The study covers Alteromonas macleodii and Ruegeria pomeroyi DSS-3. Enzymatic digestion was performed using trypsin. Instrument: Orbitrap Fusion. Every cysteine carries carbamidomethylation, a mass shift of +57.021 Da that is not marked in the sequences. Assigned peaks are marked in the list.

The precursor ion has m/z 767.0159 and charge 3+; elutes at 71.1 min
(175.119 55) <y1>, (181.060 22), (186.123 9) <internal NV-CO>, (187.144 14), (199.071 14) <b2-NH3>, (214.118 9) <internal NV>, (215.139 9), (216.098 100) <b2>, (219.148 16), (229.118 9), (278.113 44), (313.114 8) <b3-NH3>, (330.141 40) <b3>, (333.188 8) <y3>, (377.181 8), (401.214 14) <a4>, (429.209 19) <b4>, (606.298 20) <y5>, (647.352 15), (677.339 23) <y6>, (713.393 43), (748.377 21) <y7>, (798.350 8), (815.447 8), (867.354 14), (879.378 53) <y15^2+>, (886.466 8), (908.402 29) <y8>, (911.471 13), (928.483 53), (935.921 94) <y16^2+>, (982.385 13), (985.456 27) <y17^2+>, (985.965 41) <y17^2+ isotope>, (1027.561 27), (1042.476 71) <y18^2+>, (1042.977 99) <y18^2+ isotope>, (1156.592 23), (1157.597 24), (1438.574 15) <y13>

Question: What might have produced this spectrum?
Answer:
1. SQNVLYRPSCADCAACLSAR, 99%
Likely co-fragmented peptide: GGYVEVNTPQVVDR/2 at m/z 766.89, with b3 278.11, b4 377.18, y6 713.39, y8 928.48, y10 1156.59